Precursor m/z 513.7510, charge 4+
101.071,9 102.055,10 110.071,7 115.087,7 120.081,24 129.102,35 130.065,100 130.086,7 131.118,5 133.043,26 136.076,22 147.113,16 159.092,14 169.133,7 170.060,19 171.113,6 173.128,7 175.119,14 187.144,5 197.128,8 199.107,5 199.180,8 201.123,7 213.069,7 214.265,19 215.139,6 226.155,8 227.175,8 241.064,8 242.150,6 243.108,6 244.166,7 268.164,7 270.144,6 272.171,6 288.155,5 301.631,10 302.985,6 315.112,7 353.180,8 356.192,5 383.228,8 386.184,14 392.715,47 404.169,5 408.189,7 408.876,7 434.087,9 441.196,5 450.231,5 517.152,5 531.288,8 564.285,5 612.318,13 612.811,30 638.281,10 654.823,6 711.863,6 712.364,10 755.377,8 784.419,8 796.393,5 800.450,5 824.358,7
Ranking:
1. C(+57.02)PWVSPTPVEN(+0.98)C(+57.02)PVRPR, probability 0.99
Modified residues: carbamidomethylation on C1, deamidation on N11 and carbamidomethylation on C12 | Chemical formula: C89H138N26O26S2 | Monoisotopic mass: 2050.9717 Da | Cleavages seen: 8 of 16 | Order taken from the database: C1-V4, P6-T7, V9-E10, C12-R15
Annotation:
- y1, 175.119
- y2, 272.171
- y6, 784.419
- y6²⁺, 392.715
- y7²⁺, 450.231
- y9²⁺, 564.285
- y10²⁺, 612.811
- y10³⁺, 408.876
- y12²⁺, 711.863
- y13²⁺, 755.377
- y11-NH3²⁺, 654.823
- y14-NH3²⁺, 796.393
- a1, 133.043
- internal PVEN(+0.98), 441.196
- imm. E, 102.055
- imm. W, 159.092
- y12²⁺ 13C, 712.364

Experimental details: The origin of the sample is Xenopus laevis. Proteins were cut into peptides with trypsin. Mass spectrometer Q Exactive HF-X, fragmentation HCD.